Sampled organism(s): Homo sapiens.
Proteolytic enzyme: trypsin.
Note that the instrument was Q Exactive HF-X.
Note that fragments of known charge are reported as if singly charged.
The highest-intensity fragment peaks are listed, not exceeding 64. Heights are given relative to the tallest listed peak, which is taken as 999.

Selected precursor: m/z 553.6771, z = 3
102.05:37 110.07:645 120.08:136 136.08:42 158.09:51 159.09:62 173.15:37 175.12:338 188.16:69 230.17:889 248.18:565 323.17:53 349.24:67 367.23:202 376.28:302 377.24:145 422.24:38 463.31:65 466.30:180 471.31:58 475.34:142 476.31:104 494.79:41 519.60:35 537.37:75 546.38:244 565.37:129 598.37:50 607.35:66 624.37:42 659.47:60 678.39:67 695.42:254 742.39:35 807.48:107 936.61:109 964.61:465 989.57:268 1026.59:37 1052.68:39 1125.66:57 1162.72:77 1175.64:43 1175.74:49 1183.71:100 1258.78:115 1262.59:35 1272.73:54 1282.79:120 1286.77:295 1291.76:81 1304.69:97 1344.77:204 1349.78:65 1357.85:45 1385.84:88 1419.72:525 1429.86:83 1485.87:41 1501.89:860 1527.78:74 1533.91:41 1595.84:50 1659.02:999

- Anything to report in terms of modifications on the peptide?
  Yes, it bears a TMT 6/10/11-plex tag on the N-terminus and a TMT 6/10/11-plex tag on K4.

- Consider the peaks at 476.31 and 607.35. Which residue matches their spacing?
  Gap: 131.04 | Match: methionine (M) | Residue mass: 131.04

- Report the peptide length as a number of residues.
  10 residues in total.

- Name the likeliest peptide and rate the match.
  [TMT6plex]-FVMK[TMT6plex]PPQVVR 99%

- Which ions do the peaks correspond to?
  1659.02	p
230.17	cleaved tag
964.61	b(4)
175.12	y(1)
1286.77	b(7)
695.42	y(6)
377.24	b(1)
120.08	imm(F)
1282.79	y(9)
1258.78	a(7)
936.61	a(4)
476.31	b(2)
1183.71	y(8)
1385.84	b(8)
678.39	y(6)-NH3
349.24	a(1)
607.35	b(3)
323.17	internal PPQ
158.09	y(1)-NH3
598.37	y(5)
1357.85	a(8)
1052.68	y(7)
422.24	internal PPQV